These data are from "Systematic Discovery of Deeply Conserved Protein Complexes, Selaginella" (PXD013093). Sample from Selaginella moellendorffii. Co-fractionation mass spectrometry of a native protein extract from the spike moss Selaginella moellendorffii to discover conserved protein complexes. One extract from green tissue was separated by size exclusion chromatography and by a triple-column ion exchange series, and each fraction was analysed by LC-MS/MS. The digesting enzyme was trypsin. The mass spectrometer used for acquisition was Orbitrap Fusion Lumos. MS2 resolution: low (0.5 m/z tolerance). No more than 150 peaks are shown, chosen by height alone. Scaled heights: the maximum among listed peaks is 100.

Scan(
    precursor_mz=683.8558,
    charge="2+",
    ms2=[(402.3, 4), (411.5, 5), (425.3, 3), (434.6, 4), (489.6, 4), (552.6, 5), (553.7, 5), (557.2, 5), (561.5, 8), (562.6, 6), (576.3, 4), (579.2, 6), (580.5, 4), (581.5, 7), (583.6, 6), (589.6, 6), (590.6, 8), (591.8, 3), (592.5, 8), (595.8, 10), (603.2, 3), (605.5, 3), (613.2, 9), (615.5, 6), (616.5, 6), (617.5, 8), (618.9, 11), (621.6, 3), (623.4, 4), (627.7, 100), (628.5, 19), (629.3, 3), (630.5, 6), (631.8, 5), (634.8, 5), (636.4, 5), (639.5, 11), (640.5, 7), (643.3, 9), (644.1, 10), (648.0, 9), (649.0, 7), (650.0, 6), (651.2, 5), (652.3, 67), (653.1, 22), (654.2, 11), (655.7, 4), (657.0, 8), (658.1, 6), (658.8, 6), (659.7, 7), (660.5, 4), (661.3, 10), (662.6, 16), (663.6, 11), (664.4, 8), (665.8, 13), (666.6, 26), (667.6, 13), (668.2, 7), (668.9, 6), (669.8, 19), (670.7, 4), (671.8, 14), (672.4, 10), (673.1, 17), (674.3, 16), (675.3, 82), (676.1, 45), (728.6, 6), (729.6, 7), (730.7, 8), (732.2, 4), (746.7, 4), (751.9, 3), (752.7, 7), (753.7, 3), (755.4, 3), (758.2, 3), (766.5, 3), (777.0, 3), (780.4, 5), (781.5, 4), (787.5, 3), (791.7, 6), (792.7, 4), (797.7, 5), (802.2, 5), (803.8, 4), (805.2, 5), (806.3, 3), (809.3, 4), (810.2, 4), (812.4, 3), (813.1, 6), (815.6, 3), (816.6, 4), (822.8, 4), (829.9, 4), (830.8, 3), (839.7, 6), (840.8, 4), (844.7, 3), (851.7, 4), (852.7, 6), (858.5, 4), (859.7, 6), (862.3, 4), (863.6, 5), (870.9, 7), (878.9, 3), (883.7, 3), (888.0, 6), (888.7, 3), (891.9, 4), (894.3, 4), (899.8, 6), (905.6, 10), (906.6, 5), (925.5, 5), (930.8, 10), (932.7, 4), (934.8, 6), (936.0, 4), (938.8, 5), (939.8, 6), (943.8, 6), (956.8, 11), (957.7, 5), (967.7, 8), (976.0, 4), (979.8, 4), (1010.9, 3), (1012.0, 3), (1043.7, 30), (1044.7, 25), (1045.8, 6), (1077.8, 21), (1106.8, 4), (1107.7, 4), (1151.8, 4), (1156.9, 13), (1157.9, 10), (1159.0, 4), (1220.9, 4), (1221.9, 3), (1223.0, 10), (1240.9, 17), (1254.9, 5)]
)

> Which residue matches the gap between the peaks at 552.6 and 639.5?
The separation is 86.9, consistent with serine (S) at residue mass 87.0.

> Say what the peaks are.
552.6 → y4
639.5 → y5 +S
752.7 → y6 +I
956.8 → y8 +GM(ox)
1043.7 → y9 +S
1156.9 → y10 +I
627.7 → y11++ +P
411.5 → b4
615.5 → b6 +GM(ox)
728.6 → b7 +I
815.6 → b8 +S
943.8 → b9 +Q
1106.8 → b10 +Y
1220.9 → b11 +N
675.3 → prec-H2O++
753.7 → y6 M+1
957.7 → y8 M+1
1107.7 → b10 M+1
1157.9 → y10 M+1
1221.9 → b11 M+1

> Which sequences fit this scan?
IPISGM(ox)ISQYNK
Est. probability: 0.99

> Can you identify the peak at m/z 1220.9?
Ion: b11. m/z: 1220.9. Corresponds to the first 11 residues (IPISGMISQYN), charge 1+.

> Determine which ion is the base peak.
mz=627.7; ion=y11++; description=the last 11 residues (PISGMISQYNK), charge 2+